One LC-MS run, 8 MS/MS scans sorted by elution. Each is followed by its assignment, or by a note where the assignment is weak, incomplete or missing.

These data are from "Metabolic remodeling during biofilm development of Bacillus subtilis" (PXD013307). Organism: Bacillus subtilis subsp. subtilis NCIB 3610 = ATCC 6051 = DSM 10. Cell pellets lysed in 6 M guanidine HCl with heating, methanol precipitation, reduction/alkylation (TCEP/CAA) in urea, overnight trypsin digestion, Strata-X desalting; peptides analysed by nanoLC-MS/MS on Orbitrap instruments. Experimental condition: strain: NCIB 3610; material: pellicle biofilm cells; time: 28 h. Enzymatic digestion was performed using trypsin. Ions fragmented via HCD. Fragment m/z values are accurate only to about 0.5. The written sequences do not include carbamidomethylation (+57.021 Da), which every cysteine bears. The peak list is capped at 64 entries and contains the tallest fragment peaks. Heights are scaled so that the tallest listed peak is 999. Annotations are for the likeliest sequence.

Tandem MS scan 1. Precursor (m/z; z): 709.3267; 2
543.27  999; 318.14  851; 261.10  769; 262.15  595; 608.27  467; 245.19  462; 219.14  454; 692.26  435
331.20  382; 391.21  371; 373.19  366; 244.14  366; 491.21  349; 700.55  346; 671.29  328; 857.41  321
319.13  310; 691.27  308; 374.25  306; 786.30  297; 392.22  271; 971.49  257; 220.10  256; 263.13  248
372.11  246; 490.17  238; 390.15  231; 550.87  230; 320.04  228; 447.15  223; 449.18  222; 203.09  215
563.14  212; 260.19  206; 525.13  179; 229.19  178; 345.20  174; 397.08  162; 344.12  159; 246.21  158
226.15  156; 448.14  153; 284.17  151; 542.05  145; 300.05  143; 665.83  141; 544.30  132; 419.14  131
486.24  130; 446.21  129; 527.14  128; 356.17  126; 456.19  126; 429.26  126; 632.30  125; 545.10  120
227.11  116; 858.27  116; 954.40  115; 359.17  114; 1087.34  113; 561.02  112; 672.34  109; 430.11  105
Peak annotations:
- 260.19: y2 +LK
- 331.20: y3 +A
- 446.21: y4 +D
- 543.27: y5 +P
- 671.29: y6 +K
- 786.30: y7 +D
- 857.41: y8 +A
- 971.49: y9 +N
- 486.24: y9^2
- 550.87: y10^2 +E
- 608.27: y11^2 +D
- 665.83: y12^2 +D
- 203.09: b2 +SD
- 318.14: b3 +D
- 447.15: b4 +E
- 561.02: b5 +N
- 632.30: b6 +A
- 1087.34: b10
- 300.05: b3-18
- 419.14: a4
- 954.40: y9-17 or b9-18
- 700.55: prec-18^2
- 544.30: y5 M+1
- 672.34: y6 M+1
Peptide: SDDENADKPDALK
ID confidence: secure, 99%

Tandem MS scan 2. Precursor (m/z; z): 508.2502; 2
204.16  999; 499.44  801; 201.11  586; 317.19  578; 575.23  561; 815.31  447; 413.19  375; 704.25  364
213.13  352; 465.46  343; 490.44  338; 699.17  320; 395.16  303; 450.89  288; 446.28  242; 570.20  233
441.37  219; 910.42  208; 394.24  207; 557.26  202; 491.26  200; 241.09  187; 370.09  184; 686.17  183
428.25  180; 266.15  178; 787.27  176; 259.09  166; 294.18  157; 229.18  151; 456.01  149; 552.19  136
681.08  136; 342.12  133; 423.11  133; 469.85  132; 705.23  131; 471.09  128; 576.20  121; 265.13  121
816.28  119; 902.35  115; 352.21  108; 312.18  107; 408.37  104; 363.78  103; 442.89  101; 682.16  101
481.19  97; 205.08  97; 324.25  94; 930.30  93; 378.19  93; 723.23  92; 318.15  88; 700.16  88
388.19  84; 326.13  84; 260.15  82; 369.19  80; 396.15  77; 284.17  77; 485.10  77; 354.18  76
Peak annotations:
- 204.16: y2 +GK
- 317.19: y3 +L
- 446.28: y4 +E
- 575.23: y5 +E
- 704.25: y6 +E
- 787.27: y7 +T(-18.01)
- 394.24: y7^2
- 450.89: y8^2 +L
- 229.18: b2 +DL
- 312.18: b3 +T(-18.01)
- 570.20: b5 +EE
- 699.17: b6 +E
- 428.25: y4-18
- 557.26: y5-18
- 294.18: b3-18
- 423.11: b4-18
- 552.19: b5-18
- 201.11: a2
- 284.17: a3
- 499.44: prec-18^2
- 576.20: y5 M+1
- 700.16: b6 M+1
- 705.23: y6 M+1
Peptide: DLT(-18.01)EEELGK
ID confidence: probable, 90%

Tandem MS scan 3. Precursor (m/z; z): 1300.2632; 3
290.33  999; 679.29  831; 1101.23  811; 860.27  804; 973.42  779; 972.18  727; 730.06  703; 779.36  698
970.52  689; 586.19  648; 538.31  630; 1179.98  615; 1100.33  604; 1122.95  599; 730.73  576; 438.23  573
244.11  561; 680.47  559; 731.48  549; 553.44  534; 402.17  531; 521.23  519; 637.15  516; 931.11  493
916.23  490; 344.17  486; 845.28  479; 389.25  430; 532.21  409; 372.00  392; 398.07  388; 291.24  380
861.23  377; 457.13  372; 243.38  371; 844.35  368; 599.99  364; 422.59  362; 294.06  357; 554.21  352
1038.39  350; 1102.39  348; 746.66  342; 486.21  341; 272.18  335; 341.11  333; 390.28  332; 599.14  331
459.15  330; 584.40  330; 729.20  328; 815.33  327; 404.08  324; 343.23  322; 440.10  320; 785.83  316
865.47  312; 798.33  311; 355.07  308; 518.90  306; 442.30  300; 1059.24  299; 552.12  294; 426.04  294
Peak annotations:
- 532.21: y4
- 679.29: y5 +F
- 1100.33: y9
- 1179.98: y19^2
- 860.27: b8
- 552.12: b10^2 +NQ
- 861.23: b8 M+1
Peptide: SSDVEDNINQPVIQDQFTYDEPYVQGHVFNNER at M+2
ID confidence: uncertain, 45%
Not ruled out: SSDVEDNINQPVIQDQFTYDEPYVQGHVFNN(+0.98)ER at M+1 (outside chance, 15%); SSDVEDNINQPVIQDQFTYDEPYVQGHVFN(+0.98)NER at M+1 (outside chance, 15%); SSDVEDNINQPVIQDQFTYDEPYVQ(+0.98)GHVFNNER at M+1 (outside chance, 5%)
Deamidation and a 13C precursor both add about 1 Da.

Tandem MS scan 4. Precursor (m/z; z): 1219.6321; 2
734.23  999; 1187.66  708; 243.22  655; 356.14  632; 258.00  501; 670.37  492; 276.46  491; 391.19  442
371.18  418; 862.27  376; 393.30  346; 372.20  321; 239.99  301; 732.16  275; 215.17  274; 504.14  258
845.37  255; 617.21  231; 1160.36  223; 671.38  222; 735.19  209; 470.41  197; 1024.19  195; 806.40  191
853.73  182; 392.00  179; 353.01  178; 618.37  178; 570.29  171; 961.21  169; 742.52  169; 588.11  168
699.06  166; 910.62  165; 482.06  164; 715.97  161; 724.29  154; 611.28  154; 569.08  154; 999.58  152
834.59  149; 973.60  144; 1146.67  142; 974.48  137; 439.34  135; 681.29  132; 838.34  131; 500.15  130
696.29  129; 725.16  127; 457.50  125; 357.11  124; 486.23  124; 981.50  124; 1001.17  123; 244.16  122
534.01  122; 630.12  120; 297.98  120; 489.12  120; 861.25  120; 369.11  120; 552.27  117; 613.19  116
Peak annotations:
- 391.19: y3 +DEK
- 504.14: y4 +I
- 617.21: y5 +L
- 732.16: y6 +D
- 845.37: y7 +L
- 973.60: y8 +Q
- 258.00: b2 +EK
- 371.18: b3 +L
- 500.15: b4 +E
- 742.52: b6 +EI
- 999.58: b8 +QE
- 486.23: y4-18
- 239.99: b2-18
- 353.01: b3-18
- 482.06: b4-18
- 611.28: b5-18
- 724.29: b6-18
- 981.50: b8-18
Peptide: EKLEEIQETLNHQLDLIDEK at M+1
ID confidence: secure, 98%

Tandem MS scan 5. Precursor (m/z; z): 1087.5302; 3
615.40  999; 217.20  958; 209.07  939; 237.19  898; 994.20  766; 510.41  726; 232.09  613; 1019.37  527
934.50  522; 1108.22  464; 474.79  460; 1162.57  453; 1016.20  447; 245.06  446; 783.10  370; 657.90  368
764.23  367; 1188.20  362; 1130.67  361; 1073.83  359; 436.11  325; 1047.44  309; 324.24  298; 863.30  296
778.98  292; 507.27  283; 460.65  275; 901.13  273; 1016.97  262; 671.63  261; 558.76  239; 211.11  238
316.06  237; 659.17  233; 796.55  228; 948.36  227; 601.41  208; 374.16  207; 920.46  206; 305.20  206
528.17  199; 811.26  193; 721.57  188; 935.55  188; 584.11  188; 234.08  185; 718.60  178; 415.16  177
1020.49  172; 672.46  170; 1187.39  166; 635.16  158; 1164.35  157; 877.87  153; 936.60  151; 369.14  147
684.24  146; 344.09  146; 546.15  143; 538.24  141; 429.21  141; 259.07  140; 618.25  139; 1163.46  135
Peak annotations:
- 232.09: y2 +GR
- 718.60: y12^2
- 796.55: y14^2 +GV
- 877.87: y15^2 +Y
- 934.50: y16^2 +L
- 1016.20: y17^2 +Y
- 1073.83: y18^2 +D
- 1187.39: y20^2 +DI
- 920.46: y24^3
- 245.06: b2 +MI
- 374.16: b3 +E
- 659.17: b6 +EGV
- 217.20: a2
Peptide: MIEEGVLDDIDYLYGVHVRPIQETQN(+0.98)GR
ID confidence: probable, 85%

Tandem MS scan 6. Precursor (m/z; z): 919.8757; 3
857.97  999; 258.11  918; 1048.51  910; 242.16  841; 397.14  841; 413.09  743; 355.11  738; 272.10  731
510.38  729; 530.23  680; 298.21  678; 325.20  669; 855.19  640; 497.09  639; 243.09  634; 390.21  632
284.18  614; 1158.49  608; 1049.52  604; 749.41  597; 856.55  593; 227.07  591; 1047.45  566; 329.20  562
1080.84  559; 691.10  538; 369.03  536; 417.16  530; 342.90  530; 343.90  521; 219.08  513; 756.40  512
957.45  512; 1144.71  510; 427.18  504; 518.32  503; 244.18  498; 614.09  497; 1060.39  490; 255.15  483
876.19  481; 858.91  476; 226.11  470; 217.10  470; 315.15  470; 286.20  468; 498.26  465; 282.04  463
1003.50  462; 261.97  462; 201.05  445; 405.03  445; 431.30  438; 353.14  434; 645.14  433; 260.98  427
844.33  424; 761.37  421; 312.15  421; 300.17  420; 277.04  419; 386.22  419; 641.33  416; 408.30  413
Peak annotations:
- 417.16: y3 +QNR
- 530.23: y4 +L
- 957.45: y8
- 1003.50: y19^2
- 1060.39: y20^2 +L
- 242.16: b2 +KI
- 844.33: y7 or b17^2
Peptide: KIPVTVLSGYLGAGKTTLLNSILQNR at M+1
ID confidence: uncertain, 55%

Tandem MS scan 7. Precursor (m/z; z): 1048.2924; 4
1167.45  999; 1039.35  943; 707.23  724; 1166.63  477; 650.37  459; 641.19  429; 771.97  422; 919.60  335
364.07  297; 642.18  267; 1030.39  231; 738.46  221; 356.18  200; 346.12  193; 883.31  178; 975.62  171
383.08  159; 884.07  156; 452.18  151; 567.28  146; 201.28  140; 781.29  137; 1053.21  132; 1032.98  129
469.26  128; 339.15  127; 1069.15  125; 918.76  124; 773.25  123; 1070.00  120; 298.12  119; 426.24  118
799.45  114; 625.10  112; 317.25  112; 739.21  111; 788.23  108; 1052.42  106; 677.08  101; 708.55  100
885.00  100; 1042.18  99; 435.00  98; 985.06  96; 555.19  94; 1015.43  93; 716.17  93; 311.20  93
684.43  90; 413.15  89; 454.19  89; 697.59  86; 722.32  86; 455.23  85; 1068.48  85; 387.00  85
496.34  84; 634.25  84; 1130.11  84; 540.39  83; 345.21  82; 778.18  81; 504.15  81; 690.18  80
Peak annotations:
- 707.23: y6
- 677.08: y11^2
- 975.62: y17^2
- 1166.63: y20^2 +PVW
- 356.18: b4
- 469.26: b5 +I
- 540.39: b6 +A
- 339.15: b4-17
- 452.18: b5-17
Peptide: LANGIADDMLTTTLLAATAPVWIAPAMNVHMYDHPAVKR at M+1
ID confidence: probable, 85%

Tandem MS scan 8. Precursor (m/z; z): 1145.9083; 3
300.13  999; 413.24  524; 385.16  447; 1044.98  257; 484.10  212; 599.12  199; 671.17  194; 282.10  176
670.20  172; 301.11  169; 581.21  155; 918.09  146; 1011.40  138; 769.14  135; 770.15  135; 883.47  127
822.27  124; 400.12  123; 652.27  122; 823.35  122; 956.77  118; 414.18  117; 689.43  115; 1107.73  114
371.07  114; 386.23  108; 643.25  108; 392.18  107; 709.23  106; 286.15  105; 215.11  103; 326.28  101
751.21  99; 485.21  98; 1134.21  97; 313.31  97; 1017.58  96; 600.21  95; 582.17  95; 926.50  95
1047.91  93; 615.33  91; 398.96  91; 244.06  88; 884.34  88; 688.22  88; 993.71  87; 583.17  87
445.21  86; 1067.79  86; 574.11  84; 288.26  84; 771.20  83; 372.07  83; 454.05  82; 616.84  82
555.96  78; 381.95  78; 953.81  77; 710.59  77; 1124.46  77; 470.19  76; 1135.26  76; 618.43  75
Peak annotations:
- 288.26: y3 +LGV
- 574.11: y7
- 689.43: y8 +D
- 926.50: y18^2
- 300.13: b3 +PSD
- 413.24: b4 +I
- 484.10: b5 +A
- 670.20: b7 +DA
- 769.14: b8 +V
- 371.07: y4-18
- 671.17: y8-18
- 282.10: b3-18
- 581.21: b6-18
- 652.27: b7-18
- 751.21: b8-18
- 1011.40: b10-18
- 1124.46: b11-18
- 385.16: b8^2 or a4
- 599.12: b6 or y17^3
- 414.18: b4 M+1
Peptide: PSDIADAVLFLVSGQAGHITMHNLCVDGGATLGV
ID confidence: probable, 90%